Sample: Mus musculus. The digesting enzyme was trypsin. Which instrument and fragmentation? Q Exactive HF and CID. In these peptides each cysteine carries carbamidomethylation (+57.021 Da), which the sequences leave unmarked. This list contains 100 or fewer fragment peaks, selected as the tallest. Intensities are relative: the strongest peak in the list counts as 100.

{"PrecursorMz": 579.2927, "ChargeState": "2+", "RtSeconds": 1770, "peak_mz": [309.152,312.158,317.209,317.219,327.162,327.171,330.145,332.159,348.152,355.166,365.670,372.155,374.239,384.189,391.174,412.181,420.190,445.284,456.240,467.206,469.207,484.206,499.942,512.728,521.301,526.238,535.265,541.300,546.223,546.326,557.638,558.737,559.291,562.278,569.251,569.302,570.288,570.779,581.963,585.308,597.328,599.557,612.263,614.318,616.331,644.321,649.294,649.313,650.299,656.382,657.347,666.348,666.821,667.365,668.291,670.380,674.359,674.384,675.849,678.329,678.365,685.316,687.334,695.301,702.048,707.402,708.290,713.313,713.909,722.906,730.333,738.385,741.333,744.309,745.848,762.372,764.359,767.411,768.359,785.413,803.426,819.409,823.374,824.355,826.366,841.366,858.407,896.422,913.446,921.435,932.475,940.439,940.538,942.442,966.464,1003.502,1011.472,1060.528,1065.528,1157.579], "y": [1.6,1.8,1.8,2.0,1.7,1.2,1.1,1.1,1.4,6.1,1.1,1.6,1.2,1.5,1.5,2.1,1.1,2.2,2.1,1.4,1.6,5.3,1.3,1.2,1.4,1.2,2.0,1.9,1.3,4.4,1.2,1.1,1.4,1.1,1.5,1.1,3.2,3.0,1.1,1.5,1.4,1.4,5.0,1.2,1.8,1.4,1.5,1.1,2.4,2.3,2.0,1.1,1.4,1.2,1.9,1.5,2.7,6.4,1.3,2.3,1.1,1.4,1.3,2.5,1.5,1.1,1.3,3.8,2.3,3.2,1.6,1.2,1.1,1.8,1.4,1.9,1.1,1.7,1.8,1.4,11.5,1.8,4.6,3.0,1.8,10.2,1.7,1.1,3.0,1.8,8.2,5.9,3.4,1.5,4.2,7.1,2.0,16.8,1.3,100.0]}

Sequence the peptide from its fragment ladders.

Precursor m/z 579.2927 at 2+ works out to 1156.571 Da neutral mass.

Starting from water plus a proton (19.018), the y series reads from the C-terminus:
y? 317.219: +298.201 = an unassigned stretch
y? 445.284: +128.065 = Q
y? 546.326: +101.042 = T
y? 674.384: +128.058 = Q
y? 803.426: +129.042 = E
y? 932.475: +129.049 = E
y? 1003.502: +71.027 = A
y? 1060.528: +57.026 = G
Gap from the last y ion to MH+: 97.05 = P

b series, N-terminal residue first, counted from a proton (1.007):
b? 355.166: +354.159 = an unassigned stretch
b? 484.206: +129.040 = E
b? 612.263: +128.057 = Q
b? 713.313: +101.050 = T
b? 841.366: +128.053 = Q
b? 940.439: +99.073 = V
b? 1011.472: +71.033 = A
Gap between the last b ion and the whole peptide (MH+, less water): 128.10 = K

The peptide PGAEEQTQVAK is the match, with a theoretical mass of 1156.572 Da.

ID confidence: confident
Peak identities: 317.219 [y3], 445.284 [y4], 546.326 [y5], 674.384 [y6], 803.426 [y7], 932.475 [y8], 1003.502 [y9], 1060.528 [y10], 355.166 [b4], 484.206 [b5], 612.263 [b6], 713.313 [b7], 841.366 [b8], 940.439 [b9], 1011.472 [b10], 656.382 [y6-18], 657.347 [y6-17], 785.413 [y7-18], 695.301 [b7-18], 824.355 [b8-17], 685.316 [a7], 570.288 [p-18(2+)], 570.779 [p-17(2+)], 1157.579 [p]